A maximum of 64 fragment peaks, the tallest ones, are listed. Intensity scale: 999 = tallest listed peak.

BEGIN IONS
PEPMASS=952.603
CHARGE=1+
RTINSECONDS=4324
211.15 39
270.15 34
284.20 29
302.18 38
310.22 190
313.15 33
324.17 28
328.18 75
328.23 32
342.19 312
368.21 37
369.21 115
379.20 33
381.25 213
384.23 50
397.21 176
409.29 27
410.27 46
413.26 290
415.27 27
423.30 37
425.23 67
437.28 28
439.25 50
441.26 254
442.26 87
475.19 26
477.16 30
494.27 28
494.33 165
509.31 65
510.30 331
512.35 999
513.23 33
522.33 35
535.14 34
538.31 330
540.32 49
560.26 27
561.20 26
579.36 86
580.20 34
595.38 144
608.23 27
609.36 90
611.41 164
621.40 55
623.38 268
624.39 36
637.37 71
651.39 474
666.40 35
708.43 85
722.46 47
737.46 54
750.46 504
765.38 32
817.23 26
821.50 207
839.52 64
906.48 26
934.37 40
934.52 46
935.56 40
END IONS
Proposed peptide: LPMVPIVAL
Probability correct: 99%
Elemental formula: C46H81N9O10S
Theoretical neutral mass: 951.5827 Da
Bond coverage: 8 of 8
From protein: Bifunctional 3'-5' exonuclease/ATP-dependent helicase WRN (WRN, Q14191)
Position in protein: 694-702
Precursor neutral mass: 951.596 Da
What each peak is: 211.15 b2 | 284.20 y3-18 | 310.22 internal VPI | 342.19 b3 | 381.25 internal PIVA | 413.26 a4 | 441.26 b4 | 442.26 b4 13C | 512.35 y5 | 538.31 b5 | 611.41 y6 | 651.39 b6 | 722.46 a7 | 750.46 b7 | 821.50 b8 | 839.52 y8 | 935.56 prec-17

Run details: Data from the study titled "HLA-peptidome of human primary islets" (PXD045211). Source species: Homo sapiens. Keep in mind that nobody digested this sample with a protease before measuring it. Analysis was carried out on timsTOF SCP.